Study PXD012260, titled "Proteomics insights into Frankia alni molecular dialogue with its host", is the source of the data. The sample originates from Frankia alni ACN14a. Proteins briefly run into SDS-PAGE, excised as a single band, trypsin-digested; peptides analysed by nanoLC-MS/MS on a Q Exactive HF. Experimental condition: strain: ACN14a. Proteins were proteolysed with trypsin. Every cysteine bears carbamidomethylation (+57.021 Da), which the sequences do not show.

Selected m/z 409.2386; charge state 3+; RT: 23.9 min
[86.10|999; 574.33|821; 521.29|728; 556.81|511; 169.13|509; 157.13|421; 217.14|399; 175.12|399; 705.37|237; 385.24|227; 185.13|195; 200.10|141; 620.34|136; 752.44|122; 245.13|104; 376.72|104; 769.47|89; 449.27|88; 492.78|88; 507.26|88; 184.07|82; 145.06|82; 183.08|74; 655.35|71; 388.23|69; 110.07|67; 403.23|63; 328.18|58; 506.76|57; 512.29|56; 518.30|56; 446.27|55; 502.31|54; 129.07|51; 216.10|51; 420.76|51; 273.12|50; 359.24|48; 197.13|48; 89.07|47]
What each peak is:
175.12	y1
769.47	y6
385.24	y6++
420.76	y7++
449.27	y8++
492.78	y9++
521.29	y10++
556.81	y11++
185.13	b2
752.44	y6-NH3
376.72	y6-NH3++
512.29	y10-H2O++
157.13	a2
403.23	precursor-H2O+++
129.07	int AG
145.06	int GS
216.10	int AGS
273.12	int AGSG
86.10	L/I immonium
Proposed peptide: LAGSGAPELVRR
P(correct): 99%
Close rivals: none
Mods: none | Molecular formula: C52H92N18O16 | Intensity explained: 58% | Protein's organism: Frankia alni